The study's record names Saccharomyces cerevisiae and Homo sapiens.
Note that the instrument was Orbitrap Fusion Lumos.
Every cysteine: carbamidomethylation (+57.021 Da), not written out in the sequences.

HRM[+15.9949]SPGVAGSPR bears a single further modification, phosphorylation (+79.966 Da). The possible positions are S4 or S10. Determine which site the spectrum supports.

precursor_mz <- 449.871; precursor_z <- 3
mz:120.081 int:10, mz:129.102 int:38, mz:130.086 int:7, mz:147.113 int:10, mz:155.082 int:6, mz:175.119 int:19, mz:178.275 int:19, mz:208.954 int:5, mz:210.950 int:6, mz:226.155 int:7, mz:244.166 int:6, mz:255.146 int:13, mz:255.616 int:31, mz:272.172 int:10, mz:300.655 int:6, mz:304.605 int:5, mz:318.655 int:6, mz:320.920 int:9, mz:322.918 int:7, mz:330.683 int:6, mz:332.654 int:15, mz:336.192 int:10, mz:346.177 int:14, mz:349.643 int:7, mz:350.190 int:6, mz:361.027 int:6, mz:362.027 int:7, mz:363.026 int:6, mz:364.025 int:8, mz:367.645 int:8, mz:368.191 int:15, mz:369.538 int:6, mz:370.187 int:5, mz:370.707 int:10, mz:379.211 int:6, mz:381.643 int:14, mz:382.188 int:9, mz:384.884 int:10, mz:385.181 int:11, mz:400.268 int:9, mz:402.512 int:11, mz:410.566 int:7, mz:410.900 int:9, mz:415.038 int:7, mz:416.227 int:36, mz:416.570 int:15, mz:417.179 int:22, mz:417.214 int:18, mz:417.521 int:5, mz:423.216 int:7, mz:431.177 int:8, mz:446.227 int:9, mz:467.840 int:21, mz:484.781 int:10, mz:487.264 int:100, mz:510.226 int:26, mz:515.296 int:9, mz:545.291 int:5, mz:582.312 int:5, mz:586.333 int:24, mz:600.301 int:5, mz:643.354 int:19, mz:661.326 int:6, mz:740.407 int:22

The site is S4: HRM[+15.9949]S[+79.9663]PGVAGSPR. There is a fit between y4+ at 416.227, y5+ at 487.264 and y6+ at 586.333 and S4, and none between y4+ at 416.227, y5+ at 487.264 and y6+ at 586.333 and S10.

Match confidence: 0.99
Labelled peaks: 155.082 internal PG, 175.119 y1+, 255.146 y2-NH3+, 255.616 b4-H3PO4++, 272.172 y2+, 304.605 b4++, 332.654 b6-H3PO4++, 370.707 y8++, 381.643 b6++, 382.188 b7-H3PO4++, 416.227 y4+, 417.214 prec-H3PO4+++, 431.177 b7++, 487.264 y5+, 510.226 b4-H3PO4+, 586.333 y6+, 643.354 y7+, 740.407 y8+